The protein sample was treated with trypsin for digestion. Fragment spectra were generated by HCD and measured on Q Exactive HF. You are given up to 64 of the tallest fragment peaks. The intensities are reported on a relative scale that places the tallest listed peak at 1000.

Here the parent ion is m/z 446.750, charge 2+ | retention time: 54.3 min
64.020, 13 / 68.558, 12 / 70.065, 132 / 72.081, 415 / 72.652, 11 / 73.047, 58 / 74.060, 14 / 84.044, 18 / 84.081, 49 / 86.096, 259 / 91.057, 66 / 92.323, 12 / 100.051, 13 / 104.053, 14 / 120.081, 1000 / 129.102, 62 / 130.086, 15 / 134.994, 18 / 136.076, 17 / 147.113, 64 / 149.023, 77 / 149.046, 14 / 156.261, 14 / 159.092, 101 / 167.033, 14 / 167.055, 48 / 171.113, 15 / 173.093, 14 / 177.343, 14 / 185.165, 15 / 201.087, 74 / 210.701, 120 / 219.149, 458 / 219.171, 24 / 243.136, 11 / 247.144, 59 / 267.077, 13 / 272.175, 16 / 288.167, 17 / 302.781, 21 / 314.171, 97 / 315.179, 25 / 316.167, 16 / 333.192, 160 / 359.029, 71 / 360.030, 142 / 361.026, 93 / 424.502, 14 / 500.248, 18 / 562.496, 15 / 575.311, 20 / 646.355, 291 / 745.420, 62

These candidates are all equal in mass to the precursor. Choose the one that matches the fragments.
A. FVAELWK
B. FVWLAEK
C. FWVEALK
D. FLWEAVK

Option A. Ion types: b and y; matched: 7 for A, 4 for B, 2 for C and 2 for D.

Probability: 95%
What each peak is: V immonium at 72.08, E-H2O immonium at 84.04, K-NH3 immonium at 84.08, L/I immonium at 86.10, F immonium at 120.08, y1-H2O at 129.10, y1-NH3 at 130.09, y1 at 147.11, W immonium at 159.09, VA internal at 171.11, AE-CO internal at 173.09, AE internal at 201.09, a2 at 219.15, b2 at 247.14, y4++ at 288.17, AEL internal at 314.17, y2-H2O at 315.18, y2-NH3 at 316.17, y2 at 333.19, AELW internal at 500.25, y4 at 575.31, y5 at 646.36, y6 at 745.42